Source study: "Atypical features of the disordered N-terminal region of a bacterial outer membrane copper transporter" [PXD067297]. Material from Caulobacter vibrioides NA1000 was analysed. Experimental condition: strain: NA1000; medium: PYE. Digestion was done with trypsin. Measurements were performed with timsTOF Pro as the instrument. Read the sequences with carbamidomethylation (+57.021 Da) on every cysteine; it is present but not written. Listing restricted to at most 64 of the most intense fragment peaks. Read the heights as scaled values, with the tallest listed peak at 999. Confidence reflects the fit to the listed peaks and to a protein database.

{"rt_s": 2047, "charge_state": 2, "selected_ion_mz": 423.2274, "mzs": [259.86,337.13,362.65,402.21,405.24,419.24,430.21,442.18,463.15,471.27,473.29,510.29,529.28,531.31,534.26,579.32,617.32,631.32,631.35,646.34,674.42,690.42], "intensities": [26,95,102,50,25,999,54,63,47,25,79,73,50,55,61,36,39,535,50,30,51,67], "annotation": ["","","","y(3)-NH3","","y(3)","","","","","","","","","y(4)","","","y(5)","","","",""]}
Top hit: TLPDPFR
Probability correct: 95%
Close rivals: none
Bond coverage: 3 of 6
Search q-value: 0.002
Organism: Caulobacter vibrioides
Neutral mass: 844.440 Da
Residues whose order the peaks leave open: T1-L2, P5-R7